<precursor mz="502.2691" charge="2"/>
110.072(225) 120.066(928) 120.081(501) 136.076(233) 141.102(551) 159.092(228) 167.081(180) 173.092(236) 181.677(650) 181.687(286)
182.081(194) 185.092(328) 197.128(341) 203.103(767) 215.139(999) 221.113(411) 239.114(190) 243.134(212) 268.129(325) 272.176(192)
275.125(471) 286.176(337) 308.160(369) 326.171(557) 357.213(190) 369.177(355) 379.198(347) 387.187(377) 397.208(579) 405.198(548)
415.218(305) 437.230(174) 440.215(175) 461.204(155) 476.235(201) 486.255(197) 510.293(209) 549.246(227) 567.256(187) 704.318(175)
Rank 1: EITALAPSTT [0.99]
Elemental formula: C43H74N10O17; Matched intensity: 52%
Fragment ions:
110.072(225) [n/a] 120.066(928) [y(1)] 120.081(501) [n/a] 136.076(233) [n/a] 141.102(551) [n/a] 159.092(228) [n/a] 167.081(180) [int(PS-H2O)] 173.092(236) [int(TA)] 181.677(650) [n/a] 181.687(286) [n/a]
182.081(194) [n/a] 185.092(328) [int(PS)] 197.128(341) [n/a] 203.103(767) [y(2)-H2O] 215.139(999) [a(2)] 221.113(411) [y(2)] 239.114(190) [n/a] 243.134(212) [b(2)] 268.129(325) [n/a] 272.176(192) [n/a]
275.125(471) [n/a] 286.176(337) [int(ITA)] 308.160(369) [n/a] 326.171(557) [b(3)-H2O] 357.213(190) [int(TALA)] 369.177(355) [n/a] 379.198(347) [n/a] 387.187(377) [y(4)-H2O] 397.208(579) [b(4)-H2O] 405.198(548) [y(4)]
415.218(305) [b(4)] 437.230(174) [n/a] 440.215(175) [n/a] 461.204(155) [n/a] 476.235(201) [y(5)] 486.255(197) [n/a] 510.293(209) [b(5)-H2O] 549.246(227) [n/a] 567.256(187) [n/a] 704.318(175) [n/a]

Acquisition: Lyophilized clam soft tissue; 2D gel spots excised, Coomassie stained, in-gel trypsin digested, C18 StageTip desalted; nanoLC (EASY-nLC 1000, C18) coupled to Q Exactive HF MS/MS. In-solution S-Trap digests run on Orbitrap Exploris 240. Proteins were subjected to digestion with trypsin. These spectra were measured on Orbitrap Exploris 240.